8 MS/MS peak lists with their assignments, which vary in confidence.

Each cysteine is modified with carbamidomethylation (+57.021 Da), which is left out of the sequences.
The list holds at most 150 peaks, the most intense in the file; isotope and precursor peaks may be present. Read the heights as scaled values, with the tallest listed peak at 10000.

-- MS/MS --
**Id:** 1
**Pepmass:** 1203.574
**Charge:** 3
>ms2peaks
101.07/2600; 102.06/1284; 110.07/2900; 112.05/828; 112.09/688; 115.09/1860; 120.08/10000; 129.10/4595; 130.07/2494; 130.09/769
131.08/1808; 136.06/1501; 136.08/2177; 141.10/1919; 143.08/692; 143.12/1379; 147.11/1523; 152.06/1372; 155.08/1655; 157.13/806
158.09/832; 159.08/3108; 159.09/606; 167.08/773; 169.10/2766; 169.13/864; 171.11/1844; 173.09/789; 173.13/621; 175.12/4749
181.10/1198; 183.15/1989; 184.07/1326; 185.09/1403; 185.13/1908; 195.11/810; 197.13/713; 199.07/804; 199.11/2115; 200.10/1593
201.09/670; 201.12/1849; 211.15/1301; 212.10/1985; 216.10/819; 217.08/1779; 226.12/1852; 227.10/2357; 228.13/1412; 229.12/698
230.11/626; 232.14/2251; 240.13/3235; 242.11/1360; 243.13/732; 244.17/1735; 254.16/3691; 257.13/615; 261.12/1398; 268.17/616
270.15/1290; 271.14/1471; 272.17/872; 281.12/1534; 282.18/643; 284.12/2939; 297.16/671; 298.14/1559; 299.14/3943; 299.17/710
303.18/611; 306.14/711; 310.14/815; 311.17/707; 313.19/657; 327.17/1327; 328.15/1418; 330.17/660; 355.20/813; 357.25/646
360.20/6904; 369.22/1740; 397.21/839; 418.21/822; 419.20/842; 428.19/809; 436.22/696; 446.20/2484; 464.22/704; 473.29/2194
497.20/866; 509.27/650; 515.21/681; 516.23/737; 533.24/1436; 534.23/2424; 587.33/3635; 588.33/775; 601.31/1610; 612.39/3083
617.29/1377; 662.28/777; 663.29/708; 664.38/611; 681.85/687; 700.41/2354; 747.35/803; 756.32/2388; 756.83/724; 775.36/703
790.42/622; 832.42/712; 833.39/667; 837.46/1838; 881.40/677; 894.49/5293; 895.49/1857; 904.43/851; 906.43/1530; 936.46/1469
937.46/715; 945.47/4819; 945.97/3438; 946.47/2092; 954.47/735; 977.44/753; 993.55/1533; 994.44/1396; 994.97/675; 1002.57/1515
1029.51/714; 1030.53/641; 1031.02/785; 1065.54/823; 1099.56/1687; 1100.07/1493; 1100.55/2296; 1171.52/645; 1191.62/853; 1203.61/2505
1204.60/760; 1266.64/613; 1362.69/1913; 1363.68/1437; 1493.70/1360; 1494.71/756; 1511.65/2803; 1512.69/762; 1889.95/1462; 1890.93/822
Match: SATGFSELEASSLAVGLPEGLMGNS[+79.9663]EVGHLNIGAGR at M+1
Match probability: 90%
Order not shown by the fragments: S1-A2, T3-F5, S6-E19, G20-E26
Ion assignments:
102.06  E immonium
110.07  H immonium
112.09  R-NH3 immonium
120.08  F immonium
131.08  a2
158.09  y1-NH3
159.08  b2
175.12  y1
212.10  int. ATG-H2O
228.13  int. AVG
230.11  int. ATG
232.14  y2
242.11  b3-H2O
268.17  int. GLP
284.12  int. PEG
299.14  b4-H2O
299.17  int. IGAG
303.18  y3
306.14  int. TGF
330.17  int. SEL
360.20  y4
397.21  int. GLPE
436.22  a5
446.20  b5-H2O
464.22  b5
473.29  y5
533.24  b6-H2O
587.33  y6
588.33  y6 isotope
662.28  b7-H2O
663.29  b7-H2O isotope
681.85  y14-H3PO4^2+
700.41  y7
775.36  b8-H2O
832.42  y17-H3PO4^2+
837.46  y8
881.40  y17^2+
894.49  y9
895.49  y9 isotope
945.47  y19-H3PO4^2+
945.97  y19-H3PO4^2+ isotope
946.47  y19-H3PO4^2+ 2nd isotope
993.55  y10
1030.53  y21-H3PO4^2+
1031.02  y21-H3PO4^2+ isotope
1191.62  y12-H3PO4
1362.69  y14-H3PO4
1363.68  y14-H3PO4 isotope
1889.95  y19-H3PO4

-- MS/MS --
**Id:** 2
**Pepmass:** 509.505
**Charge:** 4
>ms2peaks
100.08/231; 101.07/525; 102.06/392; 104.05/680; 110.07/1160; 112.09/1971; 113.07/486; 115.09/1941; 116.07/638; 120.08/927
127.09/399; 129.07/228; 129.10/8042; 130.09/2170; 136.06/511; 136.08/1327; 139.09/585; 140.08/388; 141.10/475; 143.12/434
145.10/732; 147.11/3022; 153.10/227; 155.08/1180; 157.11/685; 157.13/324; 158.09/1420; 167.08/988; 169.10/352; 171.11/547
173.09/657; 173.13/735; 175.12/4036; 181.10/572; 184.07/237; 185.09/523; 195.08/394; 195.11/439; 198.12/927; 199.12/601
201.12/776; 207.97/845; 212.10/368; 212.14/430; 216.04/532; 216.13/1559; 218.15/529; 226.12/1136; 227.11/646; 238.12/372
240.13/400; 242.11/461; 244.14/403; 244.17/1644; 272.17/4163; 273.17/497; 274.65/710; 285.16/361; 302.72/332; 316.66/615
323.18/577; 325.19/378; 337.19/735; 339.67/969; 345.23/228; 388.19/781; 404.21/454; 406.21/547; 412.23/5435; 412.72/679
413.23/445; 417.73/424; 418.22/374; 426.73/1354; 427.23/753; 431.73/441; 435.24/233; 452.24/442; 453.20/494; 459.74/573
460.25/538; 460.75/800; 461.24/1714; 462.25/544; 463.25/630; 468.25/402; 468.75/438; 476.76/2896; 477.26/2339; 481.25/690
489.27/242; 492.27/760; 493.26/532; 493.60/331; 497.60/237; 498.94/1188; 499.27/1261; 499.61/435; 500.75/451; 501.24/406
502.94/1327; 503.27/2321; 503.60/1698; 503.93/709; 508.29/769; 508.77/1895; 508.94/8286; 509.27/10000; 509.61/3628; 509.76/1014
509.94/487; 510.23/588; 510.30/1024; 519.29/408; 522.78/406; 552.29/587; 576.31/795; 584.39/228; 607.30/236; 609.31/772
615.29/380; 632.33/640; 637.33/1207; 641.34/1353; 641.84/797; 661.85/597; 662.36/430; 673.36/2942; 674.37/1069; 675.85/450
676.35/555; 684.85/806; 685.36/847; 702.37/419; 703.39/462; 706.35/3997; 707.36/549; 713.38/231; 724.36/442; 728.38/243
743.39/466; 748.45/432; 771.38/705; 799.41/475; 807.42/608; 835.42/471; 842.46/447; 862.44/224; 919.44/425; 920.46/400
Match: TSIKECVIGANCQIGEGAK
Match probability: 60%
Ion assignments:
101.07  Q immonium
102.06  E immonium
129.10  y1-H2O
130.09  y1-NH3
147.11  y1
201.12  y2-NH3
218.15  y2
404.21  y4
461.24  y5
462.25  y5 isotope
609.31  y12^2+
685.36  y7-NH3
702.37  y7

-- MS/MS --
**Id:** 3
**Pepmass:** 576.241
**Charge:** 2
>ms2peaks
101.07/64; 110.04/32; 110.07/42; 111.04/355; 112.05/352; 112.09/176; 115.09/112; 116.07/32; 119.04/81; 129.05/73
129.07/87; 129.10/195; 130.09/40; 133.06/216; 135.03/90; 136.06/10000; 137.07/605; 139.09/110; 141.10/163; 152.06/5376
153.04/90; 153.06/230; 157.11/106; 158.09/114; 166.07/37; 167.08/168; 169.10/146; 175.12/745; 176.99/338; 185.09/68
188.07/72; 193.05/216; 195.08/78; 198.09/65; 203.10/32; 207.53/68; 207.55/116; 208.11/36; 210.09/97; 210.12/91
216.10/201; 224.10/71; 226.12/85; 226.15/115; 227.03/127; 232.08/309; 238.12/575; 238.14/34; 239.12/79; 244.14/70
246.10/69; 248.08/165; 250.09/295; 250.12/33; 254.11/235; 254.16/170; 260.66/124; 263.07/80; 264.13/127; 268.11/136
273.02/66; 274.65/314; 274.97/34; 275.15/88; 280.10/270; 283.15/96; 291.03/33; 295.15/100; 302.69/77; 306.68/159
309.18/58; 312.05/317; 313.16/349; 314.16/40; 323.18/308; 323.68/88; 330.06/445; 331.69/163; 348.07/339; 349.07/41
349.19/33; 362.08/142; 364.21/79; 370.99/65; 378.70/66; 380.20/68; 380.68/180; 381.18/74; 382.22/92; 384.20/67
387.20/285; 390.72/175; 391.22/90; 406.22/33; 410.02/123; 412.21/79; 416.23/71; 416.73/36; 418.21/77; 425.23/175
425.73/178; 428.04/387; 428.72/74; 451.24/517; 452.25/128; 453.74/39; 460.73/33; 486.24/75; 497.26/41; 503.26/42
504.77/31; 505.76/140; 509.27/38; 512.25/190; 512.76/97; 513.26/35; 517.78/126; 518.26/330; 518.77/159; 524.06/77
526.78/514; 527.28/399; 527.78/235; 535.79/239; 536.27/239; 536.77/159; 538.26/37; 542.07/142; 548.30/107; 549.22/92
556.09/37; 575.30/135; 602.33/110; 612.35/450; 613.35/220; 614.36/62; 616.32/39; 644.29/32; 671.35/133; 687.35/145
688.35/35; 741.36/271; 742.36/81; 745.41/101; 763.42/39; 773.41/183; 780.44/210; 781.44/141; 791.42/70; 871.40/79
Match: no reliable match

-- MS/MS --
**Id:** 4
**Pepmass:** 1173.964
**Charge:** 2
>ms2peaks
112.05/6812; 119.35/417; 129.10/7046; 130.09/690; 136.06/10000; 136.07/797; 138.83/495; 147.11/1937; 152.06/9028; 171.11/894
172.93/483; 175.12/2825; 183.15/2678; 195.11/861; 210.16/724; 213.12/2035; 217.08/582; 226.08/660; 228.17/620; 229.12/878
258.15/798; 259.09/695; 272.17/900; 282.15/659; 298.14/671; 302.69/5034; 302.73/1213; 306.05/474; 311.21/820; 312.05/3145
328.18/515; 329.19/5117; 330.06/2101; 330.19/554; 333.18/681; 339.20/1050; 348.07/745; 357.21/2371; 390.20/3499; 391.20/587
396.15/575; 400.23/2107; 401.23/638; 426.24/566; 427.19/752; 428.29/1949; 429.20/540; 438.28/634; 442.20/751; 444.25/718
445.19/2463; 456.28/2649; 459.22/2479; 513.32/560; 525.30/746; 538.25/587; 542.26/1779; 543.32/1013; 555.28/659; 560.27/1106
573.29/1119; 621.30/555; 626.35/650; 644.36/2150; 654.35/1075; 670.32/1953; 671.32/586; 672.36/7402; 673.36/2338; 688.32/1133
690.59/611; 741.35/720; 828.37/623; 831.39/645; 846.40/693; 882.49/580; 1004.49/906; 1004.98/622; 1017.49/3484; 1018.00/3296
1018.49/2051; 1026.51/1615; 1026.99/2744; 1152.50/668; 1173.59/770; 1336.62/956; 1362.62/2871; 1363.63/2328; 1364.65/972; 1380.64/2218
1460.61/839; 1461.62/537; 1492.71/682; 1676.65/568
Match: unidentified

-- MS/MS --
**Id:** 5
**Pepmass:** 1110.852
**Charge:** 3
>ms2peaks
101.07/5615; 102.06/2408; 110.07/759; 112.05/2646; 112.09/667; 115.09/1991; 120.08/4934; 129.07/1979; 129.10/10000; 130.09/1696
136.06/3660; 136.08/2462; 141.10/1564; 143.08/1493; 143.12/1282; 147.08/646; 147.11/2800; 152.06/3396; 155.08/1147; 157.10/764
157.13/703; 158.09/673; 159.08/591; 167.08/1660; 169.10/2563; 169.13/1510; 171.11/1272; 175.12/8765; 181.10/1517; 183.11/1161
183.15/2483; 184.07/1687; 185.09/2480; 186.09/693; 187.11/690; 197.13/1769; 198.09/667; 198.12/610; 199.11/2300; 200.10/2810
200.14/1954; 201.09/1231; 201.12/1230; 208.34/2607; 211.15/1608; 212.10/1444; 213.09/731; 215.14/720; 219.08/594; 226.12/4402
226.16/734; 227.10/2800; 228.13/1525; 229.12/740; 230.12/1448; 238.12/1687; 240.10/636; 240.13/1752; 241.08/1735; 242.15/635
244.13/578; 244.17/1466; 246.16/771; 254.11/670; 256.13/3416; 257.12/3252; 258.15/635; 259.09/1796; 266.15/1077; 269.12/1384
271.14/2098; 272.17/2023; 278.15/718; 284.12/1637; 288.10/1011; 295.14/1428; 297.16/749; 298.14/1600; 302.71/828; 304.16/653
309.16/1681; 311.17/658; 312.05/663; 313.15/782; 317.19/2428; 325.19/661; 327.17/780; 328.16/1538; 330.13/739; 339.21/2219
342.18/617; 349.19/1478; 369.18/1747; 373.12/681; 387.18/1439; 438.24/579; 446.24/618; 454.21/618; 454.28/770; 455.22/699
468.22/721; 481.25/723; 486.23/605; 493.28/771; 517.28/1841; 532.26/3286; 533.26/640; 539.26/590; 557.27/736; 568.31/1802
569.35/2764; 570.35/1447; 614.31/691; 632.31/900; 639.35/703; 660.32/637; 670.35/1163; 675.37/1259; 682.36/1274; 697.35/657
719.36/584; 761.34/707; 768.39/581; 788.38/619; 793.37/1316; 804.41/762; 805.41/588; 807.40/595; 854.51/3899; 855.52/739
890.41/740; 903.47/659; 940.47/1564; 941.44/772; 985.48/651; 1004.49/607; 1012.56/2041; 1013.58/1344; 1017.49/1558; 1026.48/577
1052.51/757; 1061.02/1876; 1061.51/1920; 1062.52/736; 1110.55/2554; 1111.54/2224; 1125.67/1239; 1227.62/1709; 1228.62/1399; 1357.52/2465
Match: no peptide assigned

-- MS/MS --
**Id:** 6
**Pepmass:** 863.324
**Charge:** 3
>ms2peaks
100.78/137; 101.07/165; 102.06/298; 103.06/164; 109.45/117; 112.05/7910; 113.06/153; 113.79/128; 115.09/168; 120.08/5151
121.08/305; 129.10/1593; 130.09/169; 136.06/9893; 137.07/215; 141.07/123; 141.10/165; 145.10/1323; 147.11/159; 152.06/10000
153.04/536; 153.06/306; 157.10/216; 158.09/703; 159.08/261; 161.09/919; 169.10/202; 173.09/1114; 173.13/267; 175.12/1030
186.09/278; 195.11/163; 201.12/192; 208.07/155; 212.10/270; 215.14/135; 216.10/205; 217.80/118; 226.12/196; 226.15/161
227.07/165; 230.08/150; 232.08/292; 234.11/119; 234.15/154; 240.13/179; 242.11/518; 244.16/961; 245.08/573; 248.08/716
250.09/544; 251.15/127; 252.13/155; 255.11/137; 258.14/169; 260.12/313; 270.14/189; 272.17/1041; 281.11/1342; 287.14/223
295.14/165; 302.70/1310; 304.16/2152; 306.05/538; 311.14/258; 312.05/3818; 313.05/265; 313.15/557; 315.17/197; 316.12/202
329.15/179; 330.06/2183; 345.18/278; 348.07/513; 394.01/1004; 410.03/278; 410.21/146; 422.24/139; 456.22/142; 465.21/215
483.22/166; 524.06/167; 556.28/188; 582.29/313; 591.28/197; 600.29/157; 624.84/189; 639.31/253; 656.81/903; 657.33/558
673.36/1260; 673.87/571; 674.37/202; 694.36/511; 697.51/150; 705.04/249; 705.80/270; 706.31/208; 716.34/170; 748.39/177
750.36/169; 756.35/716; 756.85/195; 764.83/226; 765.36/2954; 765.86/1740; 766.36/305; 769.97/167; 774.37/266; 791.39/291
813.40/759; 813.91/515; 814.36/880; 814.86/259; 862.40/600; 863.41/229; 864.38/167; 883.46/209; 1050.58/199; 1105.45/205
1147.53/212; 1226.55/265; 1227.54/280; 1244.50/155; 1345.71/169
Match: none found

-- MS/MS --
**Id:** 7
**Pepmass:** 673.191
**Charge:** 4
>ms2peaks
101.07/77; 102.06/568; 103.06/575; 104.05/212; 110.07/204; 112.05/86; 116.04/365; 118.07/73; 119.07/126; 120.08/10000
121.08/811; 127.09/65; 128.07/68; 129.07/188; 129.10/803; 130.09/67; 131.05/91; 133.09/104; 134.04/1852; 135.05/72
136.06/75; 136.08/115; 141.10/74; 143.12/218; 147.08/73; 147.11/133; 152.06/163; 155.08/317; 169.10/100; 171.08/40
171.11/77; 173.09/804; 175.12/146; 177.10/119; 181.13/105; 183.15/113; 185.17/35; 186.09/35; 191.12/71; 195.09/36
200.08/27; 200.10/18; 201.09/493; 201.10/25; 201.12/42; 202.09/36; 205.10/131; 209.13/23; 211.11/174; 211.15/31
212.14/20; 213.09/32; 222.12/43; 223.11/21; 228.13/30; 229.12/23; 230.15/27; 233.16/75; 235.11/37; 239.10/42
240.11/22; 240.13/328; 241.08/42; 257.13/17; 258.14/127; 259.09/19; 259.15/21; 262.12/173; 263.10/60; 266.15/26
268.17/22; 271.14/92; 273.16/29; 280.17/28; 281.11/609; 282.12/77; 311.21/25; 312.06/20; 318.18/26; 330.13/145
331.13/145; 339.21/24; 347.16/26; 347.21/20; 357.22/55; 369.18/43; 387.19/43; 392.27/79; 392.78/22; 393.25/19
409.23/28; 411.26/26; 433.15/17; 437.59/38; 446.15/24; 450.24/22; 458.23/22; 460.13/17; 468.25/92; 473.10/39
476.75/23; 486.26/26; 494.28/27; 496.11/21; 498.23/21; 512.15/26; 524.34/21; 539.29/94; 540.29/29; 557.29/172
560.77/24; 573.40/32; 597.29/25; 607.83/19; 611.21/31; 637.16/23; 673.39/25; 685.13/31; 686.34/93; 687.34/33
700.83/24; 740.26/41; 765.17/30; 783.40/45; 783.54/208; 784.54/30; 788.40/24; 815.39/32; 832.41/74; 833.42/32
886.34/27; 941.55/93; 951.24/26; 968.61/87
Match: unknown

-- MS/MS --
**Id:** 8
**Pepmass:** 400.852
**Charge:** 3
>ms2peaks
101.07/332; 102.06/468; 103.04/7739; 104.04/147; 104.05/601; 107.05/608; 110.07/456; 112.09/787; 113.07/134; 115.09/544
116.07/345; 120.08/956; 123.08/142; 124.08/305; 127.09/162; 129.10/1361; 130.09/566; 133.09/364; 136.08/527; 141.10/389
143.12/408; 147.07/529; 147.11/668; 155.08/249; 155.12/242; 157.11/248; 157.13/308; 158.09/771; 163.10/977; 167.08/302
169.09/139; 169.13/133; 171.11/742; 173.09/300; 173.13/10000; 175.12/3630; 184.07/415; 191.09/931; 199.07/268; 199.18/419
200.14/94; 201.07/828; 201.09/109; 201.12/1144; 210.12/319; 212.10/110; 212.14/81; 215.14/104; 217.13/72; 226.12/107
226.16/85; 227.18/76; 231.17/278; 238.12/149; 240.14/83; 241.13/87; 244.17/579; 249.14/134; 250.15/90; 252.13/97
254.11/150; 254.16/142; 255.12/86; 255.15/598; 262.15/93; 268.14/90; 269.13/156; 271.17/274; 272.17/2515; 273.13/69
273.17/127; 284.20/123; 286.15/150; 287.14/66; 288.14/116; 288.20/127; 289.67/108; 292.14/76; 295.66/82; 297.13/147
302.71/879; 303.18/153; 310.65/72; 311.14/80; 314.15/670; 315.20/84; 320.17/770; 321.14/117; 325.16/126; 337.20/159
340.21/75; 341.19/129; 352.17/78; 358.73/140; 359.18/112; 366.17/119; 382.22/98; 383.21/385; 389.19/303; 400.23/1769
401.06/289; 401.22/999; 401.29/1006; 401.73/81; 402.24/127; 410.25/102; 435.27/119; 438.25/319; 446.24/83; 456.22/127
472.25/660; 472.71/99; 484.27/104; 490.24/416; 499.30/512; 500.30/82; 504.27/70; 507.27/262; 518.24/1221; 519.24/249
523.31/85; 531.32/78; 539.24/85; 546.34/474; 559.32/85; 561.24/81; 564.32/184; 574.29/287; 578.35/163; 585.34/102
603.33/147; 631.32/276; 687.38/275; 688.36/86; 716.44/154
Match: RYS[+79.9663]ELAEPR
Match probability: 95%
Source protein: Uncharacterized protein (NCU01881, V5IQP0) | Order not shown by the fragments: R1-Y2, S3-E4, A6-E7
Ion assignments:
102.06  E immonium
112.09  R-NH3 immonium
136.08  Y immonium
157.11  y1-H2O
158.09  y1-NH3
175.12  y1
254.16  y2-H2O
255.15  y2-NH3
272.17  y2
273.17  y2 isotope
320.17  b2
383.21  y3-H2O
389.19  b3-H3PO4
472.25  y4
518.24  b4-H3PO4
519.24  b4-H3PO4 isotope
585.34  y5
631.32  b5-H3PO4

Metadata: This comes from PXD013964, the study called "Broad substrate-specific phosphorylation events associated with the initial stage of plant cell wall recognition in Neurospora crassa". The analysed material came from Neurospora crassa. Proteins were cut into peptides with trypsin. The data come from Q Exactive.